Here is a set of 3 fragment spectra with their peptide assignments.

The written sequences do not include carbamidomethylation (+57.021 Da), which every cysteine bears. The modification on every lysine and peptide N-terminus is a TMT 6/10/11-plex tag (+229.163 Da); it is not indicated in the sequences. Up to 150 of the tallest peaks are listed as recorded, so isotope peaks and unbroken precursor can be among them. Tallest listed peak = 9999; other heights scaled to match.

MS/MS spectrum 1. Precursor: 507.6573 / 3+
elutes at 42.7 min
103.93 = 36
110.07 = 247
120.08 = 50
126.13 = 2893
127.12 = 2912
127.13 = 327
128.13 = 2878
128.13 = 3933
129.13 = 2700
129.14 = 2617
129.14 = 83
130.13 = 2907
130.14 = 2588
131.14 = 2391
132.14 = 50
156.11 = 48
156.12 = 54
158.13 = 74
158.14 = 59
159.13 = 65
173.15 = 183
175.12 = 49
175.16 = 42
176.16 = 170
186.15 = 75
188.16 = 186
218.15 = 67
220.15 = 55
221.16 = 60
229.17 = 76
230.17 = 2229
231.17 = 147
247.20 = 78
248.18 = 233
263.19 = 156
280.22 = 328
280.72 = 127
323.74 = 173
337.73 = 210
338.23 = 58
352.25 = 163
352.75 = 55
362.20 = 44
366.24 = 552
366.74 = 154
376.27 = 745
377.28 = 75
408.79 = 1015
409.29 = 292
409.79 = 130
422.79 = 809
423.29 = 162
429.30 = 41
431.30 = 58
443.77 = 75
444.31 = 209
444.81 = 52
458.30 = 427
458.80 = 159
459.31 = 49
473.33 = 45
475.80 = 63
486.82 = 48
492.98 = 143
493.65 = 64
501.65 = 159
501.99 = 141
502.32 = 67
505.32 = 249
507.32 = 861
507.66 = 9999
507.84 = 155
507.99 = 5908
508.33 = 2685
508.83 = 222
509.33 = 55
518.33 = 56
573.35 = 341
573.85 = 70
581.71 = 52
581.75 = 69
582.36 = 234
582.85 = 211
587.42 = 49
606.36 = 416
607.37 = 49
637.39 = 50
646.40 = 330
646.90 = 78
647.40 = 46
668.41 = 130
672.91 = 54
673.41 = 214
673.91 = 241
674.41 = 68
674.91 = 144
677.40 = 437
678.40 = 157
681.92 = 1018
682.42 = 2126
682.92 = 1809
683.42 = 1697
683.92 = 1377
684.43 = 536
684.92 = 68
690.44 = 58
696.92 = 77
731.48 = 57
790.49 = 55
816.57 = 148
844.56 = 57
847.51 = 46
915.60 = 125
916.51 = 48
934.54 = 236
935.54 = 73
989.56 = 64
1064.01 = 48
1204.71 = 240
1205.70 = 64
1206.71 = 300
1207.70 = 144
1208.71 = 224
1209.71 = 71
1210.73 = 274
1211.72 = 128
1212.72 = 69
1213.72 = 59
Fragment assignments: tag reporter = 126.13, tag reporter = 127.12, tag reporter = 127.13, tag reporter = 128.13, tag reporter = 128.13, tag reporter = 129.13, tag reporter = 129.14, tag reporter = 129.14, tag reporter = 130.13, tag reporter = 130.14, tag reporter = 131.14, tag reporter 13C = 132.14, intact tag = 230.17, intact tag 13C = 231.17, b2^2 = 337.73, b2^2 13C = 338.23, b3^2 = 366.24, b3^2 13C = 366.74, y1 = 376.27, y1 13C = 377.28, b4^2 = 422.79, b4^2 13C = 423.29, b5^2 = 458.30, b5^2 13C = 458.80, b5^2 13C2 = 459.31, p-H2O^3 = 501.65, p-H2O^3 13C = 501.99, p-H2O^3 13C2 = 502.32, y2 = 505.32, p^3 = 507.66, p^3 13C = 507.99, p^3 13C2 = 508.33, b7^2 = 573.35, b7^2 13C = 573.85, b1 = 587.42, y3 = 606.36, y3 13C = 607.37, y4 = 677.40, y4 13C = 678.40, b3 = 731.48, y5 = 790.49, a4 = 816.57, b4 = 844.56, y6 = 847.51, b5 = 915.60, y7 = 934.54, y7 13C = 935.54
Candidate sequences:
- KSGLATEK (99%)

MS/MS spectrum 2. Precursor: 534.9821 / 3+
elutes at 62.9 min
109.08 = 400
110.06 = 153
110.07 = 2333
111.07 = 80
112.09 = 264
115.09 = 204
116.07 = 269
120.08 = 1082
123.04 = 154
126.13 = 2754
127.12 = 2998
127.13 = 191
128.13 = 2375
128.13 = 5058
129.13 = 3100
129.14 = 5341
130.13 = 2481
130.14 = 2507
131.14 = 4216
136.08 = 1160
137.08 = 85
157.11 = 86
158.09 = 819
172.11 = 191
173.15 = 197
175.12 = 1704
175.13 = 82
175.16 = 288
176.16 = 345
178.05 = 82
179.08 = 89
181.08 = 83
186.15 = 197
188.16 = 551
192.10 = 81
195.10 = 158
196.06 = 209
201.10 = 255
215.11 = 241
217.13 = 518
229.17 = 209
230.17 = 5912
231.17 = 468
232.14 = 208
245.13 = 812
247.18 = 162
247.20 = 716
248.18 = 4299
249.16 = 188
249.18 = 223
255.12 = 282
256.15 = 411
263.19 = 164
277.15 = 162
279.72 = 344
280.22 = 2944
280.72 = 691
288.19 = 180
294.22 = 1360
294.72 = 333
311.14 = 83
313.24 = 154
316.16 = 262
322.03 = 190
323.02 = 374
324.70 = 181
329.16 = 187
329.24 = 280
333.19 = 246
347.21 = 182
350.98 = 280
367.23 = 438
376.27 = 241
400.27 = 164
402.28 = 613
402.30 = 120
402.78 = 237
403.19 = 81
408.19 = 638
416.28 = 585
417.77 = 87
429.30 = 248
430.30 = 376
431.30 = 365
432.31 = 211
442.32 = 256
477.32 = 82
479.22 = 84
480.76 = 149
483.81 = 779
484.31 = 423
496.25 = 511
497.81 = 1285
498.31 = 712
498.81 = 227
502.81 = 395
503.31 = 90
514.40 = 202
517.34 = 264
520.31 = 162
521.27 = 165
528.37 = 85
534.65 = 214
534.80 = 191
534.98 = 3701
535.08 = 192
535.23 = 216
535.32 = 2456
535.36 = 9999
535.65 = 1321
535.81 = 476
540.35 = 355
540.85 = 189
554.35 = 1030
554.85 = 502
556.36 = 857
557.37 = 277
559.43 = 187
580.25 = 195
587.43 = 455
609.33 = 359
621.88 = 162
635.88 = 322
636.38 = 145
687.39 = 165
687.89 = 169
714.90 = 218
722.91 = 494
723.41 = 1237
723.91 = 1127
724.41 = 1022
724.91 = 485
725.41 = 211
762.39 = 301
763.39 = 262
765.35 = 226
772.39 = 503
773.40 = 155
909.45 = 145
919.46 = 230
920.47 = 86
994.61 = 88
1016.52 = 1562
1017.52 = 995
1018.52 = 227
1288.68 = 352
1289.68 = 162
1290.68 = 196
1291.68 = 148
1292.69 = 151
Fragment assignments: immonium R-NH3 = 112.09, immonium F = 120.08, tag reporter = 126.13, tag reporter = 127.12, tag reporter = 127.13, tag reporter = 128.13, tag reporter = 128.13, tag reporter = 129.13, tag reporter = 129.14, tag reporter = 130.13, tag reporter = 130.14, tag reporter = 131.14, immonium Y = 136.08, immonium Y 13C = 137.08, y1-H2O = 157.11, y1-NH3 = 158.09, y1 = 175.12, y2-NH3 = 215.11, intact tag = 230.17, intact tag 13C = 231.17, y2 = 232.14, b1^2 = 294.22, b1^2 13C = 294.72, y3-NH3 = 316.16, y3 = 333.19, PFY internal = 408.19, b3^2 = 416.28, y4-NH3 = 479.22, y4 = 496.25, b4^2 = 497.81, b4^2 13C = 498.31, b4^2 13C2 = 498.81, PFYL internal = 521.27, p^3 = 534.98, p^3 13C = 535.32, p^3 13C2 = 535.65, b5^2 = 554.35, b5^2 13C = 554.85, a1 = 559.43, b1 = 587.43, y5 = 609.33, b6^2 = 635.88, b6^2 13C = 636.38, y6 = 772.39, y6 13C = 773.40, y7 = 919.46, y7 13C = 920.47, b4 = 994.61, y8 = 1016.52, y8 13C = 1017.52, y8 13C2 = 1018.52
Candidate sequences:
- KPFYLYTGR (99%)

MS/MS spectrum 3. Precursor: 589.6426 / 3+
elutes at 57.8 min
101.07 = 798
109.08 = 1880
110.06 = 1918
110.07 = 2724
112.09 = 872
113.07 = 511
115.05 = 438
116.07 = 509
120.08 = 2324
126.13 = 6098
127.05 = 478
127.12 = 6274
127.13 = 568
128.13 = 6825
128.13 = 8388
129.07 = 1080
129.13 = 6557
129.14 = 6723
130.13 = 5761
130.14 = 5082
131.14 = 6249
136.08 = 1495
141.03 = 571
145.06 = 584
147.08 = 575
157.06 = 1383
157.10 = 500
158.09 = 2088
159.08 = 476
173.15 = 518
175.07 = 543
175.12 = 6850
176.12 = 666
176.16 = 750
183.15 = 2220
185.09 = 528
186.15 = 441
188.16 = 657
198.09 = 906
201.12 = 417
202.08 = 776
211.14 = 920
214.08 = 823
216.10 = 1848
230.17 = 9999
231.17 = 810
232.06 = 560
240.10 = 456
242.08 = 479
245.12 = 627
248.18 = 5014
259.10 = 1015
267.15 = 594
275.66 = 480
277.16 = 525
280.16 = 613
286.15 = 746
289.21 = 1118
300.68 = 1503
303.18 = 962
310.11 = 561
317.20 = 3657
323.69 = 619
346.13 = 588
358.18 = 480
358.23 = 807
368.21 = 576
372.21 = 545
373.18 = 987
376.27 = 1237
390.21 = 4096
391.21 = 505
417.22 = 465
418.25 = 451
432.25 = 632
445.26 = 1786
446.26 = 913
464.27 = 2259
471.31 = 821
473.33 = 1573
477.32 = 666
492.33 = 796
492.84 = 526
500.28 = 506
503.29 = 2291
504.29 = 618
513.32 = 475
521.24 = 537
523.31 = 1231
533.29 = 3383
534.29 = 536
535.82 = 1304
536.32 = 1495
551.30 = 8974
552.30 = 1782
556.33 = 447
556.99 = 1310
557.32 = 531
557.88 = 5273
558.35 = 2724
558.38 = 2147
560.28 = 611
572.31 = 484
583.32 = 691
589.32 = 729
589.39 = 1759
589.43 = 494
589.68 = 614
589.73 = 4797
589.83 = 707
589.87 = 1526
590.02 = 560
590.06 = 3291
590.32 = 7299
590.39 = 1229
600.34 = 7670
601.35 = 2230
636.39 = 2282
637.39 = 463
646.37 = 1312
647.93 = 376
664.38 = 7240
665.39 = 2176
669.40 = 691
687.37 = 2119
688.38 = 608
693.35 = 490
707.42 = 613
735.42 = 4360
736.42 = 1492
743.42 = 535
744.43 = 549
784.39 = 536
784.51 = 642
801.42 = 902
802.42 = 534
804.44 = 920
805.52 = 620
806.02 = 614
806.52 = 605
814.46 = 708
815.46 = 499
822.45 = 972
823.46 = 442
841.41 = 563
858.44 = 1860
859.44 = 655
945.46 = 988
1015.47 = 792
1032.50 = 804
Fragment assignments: immonium Q = 101.07, immonium R-NH3 = 112.09, immonium F = 120.08, tag reporter = 126.13, SG-H2O internal = 127.05, tag reporter = 127.12, tag reporter = 127.13, tag reporter = 128.13, tag reporter = 128.13, tag reporter = 129.13, tag reporter = 129.14, tag reporter = 130.13, tag reporter = 130.14, tag reporter = 131.14, SG internal = 145.06, SS-CO internal = 147.08, SS-H2O internal = 157.06, SP-CO internal = 157.10, y1-NH3 = 158.09, AS internal = 159.08, SS internal = 175.07, y1 = 175.12, y1 13C = 176.12, PI-CO internal = 183.15, SP internal = 185.09, SQ-H2O internal = 198.09, SL internal = 201.12, NS internal = 202.08, PI internal = 211.14, SQ internal = 216.10, intact tag = 230.17, intact tag 13C = 231.17, SGN internal = 259.10, y2-NH3 = 286.15, a1 = 289.21, y5^2 = 300.68, y2 = 303.18, b1 = 317.20, SSGN internal = 346.13, y3-NH3 = 373.18, y3 = 390.21, y3 13C = 391.21, b2 = 464.27, y4 = 503.29, y4 13C = 504.29, a3 = 523.31, b3-H2O = 533.29, b3-H2O 13C = 534.29, b3 = 551.30, b3 13C = 552.30, y5-NH3 = 583.32, y5 = 600.34, y5 13C = 601.35, a4 = 636.39, a4 13C = 637.39, b4-H2O = 646.37, b4 = 664.38, b4 13C = 665.39, y6 = 687.37, y6 13C = 688.38, a5 = 707.42, b5 = 735.42, b5 13C = 736.42, y7-NH3 = 784.39, y7 = 801.42, y7 13C = 802.42, b6-H2O = 804.44, b6 = 822.45, b6 13C = 823.46, y8-NH3 = 841.41, y8 = 858.44, y8 13C = 859.44, y9 = 945.46, y10-NH3 = 1015.47, y10 = 1032.50
Candidate sequences:
- SFSLASSGNSPISQR (99%)

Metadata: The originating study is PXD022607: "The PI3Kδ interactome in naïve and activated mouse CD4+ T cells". This one is from Mus musculus. The sample: material: CD4+ T cell blasts; extract: streptavidin affinity purification; mixed: p110δ-AviTag vs control pull-down, unstimulated vs TCR-stimulated. Proteolytic enzyme: trypsin. The spectra come from Q Exactive Plus, and fragmentation was by HCD.